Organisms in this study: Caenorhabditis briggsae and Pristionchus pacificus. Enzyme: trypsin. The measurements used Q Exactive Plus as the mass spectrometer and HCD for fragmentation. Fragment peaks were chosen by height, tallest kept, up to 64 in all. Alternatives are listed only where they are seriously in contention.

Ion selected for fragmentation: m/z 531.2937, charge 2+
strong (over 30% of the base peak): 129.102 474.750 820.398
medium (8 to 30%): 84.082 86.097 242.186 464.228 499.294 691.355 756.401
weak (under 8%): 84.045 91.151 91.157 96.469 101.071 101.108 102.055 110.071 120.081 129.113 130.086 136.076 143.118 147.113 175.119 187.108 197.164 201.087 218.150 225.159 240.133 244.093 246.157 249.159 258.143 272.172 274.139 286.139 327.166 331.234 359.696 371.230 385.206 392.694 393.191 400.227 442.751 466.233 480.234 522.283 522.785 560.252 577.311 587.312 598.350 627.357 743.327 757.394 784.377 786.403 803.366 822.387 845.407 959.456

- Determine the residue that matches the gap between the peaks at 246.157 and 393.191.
  That is a gap of 147.034, so it matches methionine (M) with oxidation (residue mass 147.035).

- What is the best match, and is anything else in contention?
  #1 LKENLAM[Oxidation]AR	very strong, 99%

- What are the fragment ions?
  175.119 = y1, 246.157 = y2, 393.191 = y3, 464.228 = y4, 577.311 = y5, 691.355 = y6, 820.398 = y7, 474.750 = y8 2+, 242.186 = b2, 371.230 = b3, 598.350 = b5, 627.357 = y6-CH4SO, 756.401 = y7-CH4SO, 803.366 = y7-NH3, 442.751 = y8-CH4SO 2+, 466.233 = y8-NH3 2+, 225.159 = b2-NH3, 499.294 = precursor-CH4SO 2+, 522.283 = precursor-H2O 2+, 84.045 = immonium E-H2O, 84.082 = immonium K-NH3, 86.097 = immonium L/I, 101.108 = immonium K, 102.055 = immonium E, 129.113 = immonium R